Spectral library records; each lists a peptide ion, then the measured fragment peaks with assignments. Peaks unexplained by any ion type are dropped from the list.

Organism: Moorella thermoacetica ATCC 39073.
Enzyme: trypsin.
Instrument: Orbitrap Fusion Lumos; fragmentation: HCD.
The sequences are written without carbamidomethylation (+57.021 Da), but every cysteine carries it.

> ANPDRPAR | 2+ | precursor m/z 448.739
(158.09 110) a_2+
(169.06 146) b_2-NH3+
(175.12 605) y_1+
(186.09 327) b_2+
(250.16 999) y_4++
(326.18 76) y_3-NH3+
(343.21 279) y_3+
(347.68 751) y_6-NH3++
(356.20 673) y_6++
(404.71 197) y_7-NH3++
(413.22 294) y_7++
(482.29 102) y_4-NH3+
(499.31 81) y_4+
(597.31 135) y_5-NH3+
(694.36 844) y_6-NH3+
(711.39 164) y_6+
(722.36 157) b_7+
Match probability: 95%

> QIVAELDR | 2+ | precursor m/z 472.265
(175.12 333) y_1+
(214.16 264) a_2+
(224.14 145) b_2-H2O+
(242.15 227) b_2+
(300.16 104) int(VAE)
(324.19 96) b_3-NH3+
(341.22 105) b_3+
(403.23 175) y_3+
(463.26 331) precursor-H2O++
(532.27 257) y_4+
(603.31 999) y_5+
(702.38 896) y_6+
Match probability: 99%

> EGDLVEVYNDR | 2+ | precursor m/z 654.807
(136.08 16) Y immonium
(169.06 41) b_2-H2O+
(175.12 138) y_1+
(185.17 26) int(LV-CO)
(201.12 57) int(DL-CO)
(213.16 18) int(LV)
(229.12 66) int(DL)
(273.12 14) y_2-NH3+
(284.09 227) b_3-H2O+
(286.14 38) int(GDL)
(290.15 20) y_2+
(302.10 261) b_3+
(328.19 17) int(DLV)
(385.21 12) int(GDLV)
(397.17 101) b_4-H2O+
(404.19 63) y_3+
(415.18 70) b_4+
(486.26 34) a_5+
(496.24 48) b_5-H2O+
(514.25 23) b_5+
(550.23 36) y_4-NH3+
(567.25 271) y_4+
(625.28 13) b_6-H2O+
(643.29 14) b_6+
(649.29 12) y_5-NH3+
(666.32 338) y_5+
(777.35 110) y_6-H2O+
(778.34 32) y_6-NH3+
(795.36 999) y_6+
(877.40 18) y_7-NH3+
(894.43 489) y_7+
(1007.52 95) y_8+
(1122.54 41) y_9+
Match probability: 99%

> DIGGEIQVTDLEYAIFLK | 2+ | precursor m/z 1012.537
(115.05 133) int(GG)
(129.10 129) y_1-H2O+
(147.11 375) y_1+
(187.07 145) int(GE)
(201.12 999) a_2+
(229.12 238) b_2+
(242.15 173) int(IQ)
(244.09 555) int(GGE)
(286.14 166) b_3+
(343.16 400) b_4+
(357.18 445) int(IGGE)
(407.27 430) y_3+
(444.21 395) a_5+
(472.21 657) b_5+
(520.35 451) y_4+
(567.28 177) b_6-H2O+
(585.29 279) b_6+
(754.45 375) y_6+
(996.58 186) y_8+
(1111.60 244) y_9+
(1212.65 823) y_10+
(1311.73 825) y_11+
(1422.76 309) y_12-NH3+
(1439.77 484) y_12+
(1552.86 225) y_13+
Match probability: 99%

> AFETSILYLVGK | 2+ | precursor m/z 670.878
(120.08 494) F immonium
(129.10 79) y_1-H2O+
(130.09 39) y_1-NH3+
(136.08 95) Y immonium
(147.11 68) y_1+
(186.12 49) y_2-H2O+
(191.12 999) a_2+
(201.12 63) int(SI)
(204.13 268) y_2+
(219.11 412) b_2+
(249.12 64) int(FE-CO)
(249.16 41) int(LY-CO)
(277.12 95) int(FE)
(277.16 88) int(LY)
(303.20 214) y_3+
(314.21 48) int(SIL)
(348.16 103) b_3+
(378.17 41) int(FET)
(390.24 109) int(ILY)
(416.29 217) y_4+
(477.27 51) int(SILY)
(518.23 39) b_5-H2O+
(579.35 292) y_5+
(626.35 40) y_11-H2O++
(692.44 349) y_6+
(805.52 180) y_7+
(892.55 292) y_8+
(993.60 383) y_9+
(1104.63 107) y_10-H2O+
(1122.64 336) y_10+
Match probability: 99%

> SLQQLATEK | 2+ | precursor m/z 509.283
(129.10 78) y_1-H2O+
(130.09 54) y_1-NH3+
(147.11 115) y_1+
(173.09 43) int(AT)
(173.13 999) a_2+
(201.12 189) b_2+
(242.15 51) int(LQ)
(257.12 83) int(QQ)
(258.15 61) y_2-H2O+
(276.16 77) y_2+
(329.18 47) b_3+
(370.21 33) int(LQQ)
(377.20 212) y_3+
(400.22 233) y_7-H2O++
(430.23 71) y_4-H2O+
(448.24 289) y_4+
(561.32 236) y_5+
(671.37 71) y_6-H2O+
(672.36 142) y_6-NH3+
(689.38 225) y_6+
(799.43 113) y_7-H2O+
(800.42 324) y_7-NH3+
(817.44 334) y_7+
Match probability: 99%